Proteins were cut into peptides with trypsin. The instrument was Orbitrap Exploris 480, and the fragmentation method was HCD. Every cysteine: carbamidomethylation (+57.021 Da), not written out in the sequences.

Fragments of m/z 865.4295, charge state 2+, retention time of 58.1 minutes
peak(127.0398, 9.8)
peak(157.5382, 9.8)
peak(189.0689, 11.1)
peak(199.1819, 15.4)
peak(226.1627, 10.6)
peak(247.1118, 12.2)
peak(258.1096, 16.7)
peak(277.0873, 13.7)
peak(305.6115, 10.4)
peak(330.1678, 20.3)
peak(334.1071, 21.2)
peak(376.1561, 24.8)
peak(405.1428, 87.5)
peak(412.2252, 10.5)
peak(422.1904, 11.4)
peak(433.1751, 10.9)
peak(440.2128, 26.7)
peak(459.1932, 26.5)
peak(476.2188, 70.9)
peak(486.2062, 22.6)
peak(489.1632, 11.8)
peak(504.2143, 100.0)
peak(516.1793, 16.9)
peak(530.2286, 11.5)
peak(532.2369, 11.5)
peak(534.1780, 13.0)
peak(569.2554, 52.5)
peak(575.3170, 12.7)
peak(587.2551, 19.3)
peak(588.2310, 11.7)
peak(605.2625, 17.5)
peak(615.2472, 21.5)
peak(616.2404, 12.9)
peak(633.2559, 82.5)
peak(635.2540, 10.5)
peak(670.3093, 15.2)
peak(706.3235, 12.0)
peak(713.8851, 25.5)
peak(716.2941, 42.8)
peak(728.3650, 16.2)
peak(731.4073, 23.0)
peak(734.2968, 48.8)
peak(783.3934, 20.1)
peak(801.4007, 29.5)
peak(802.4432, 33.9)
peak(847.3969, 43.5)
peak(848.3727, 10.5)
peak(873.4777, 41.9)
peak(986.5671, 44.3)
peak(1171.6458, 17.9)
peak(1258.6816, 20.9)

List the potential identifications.
* GMDPASGQLAAGVQAQTK | firm, 99%

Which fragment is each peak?
189.0689 (b2); 575.3170 (y5); 616.2404 (b7); 713.8851 (y15(2+)); 731.4073 (y7); 802.4432 (y8); 873.4777 (y9); 986.5671 (y10); 1171.6458 (y12); 1258.6816 (y13)

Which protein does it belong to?
2-iminobutanoate/2-iminopropanoate deaminase (rida, Q6AXL2), residues 38 to 55.

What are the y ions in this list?
y5, y7, y8, y9, y10, y12, y13 and y15.

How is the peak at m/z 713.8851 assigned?
The annotation at m/z 713.8851 is y15(2+), which stands for the last 15 residues (PASGQLAAGVQAQTK), charge 2+.